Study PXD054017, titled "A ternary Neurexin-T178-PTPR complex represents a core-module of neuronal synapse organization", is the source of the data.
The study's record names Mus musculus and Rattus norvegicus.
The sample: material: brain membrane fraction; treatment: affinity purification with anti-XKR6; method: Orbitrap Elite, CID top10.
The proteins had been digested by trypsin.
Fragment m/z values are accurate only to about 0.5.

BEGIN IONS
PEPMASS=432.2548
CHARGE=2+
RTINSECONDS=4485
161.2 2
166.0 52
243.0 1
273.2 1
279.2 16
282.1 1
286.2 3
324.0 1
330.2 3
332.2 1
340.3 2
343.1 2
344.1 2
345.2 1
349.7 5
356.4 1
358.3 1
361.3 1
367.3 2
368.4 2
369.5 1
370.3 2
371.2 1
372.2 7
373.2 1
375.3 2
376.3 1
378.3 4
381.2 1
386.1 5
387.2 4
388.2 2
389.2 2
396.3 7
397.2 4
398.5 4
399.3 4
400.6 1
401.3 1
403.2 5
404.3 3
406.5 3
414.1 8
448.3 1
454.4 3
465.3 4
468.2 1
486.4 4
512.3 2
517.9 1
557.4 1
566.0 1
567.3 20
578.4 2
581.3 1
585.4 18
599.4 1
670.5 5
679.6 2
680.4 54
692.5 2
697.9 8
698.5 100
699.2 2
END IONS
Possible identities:
#1 VWLSVLF: 0.98
Mods: none; Precursor error: -0.3 ppm; Bonds covered: 5 of 6; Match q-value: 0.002; Measured neutral mass: 862.495 Da; Termini: one end was not made by the enzyme
Fragment annotation: y1 166.0, y2 279.2, b2 286.2, y3 378.3, b3 399.3, y4 465.3, b4 486.4, b5-H2O 567.3, y5 578.4, b5 585.4, a6 670.5, b6-H2O 680.4, b6 698.5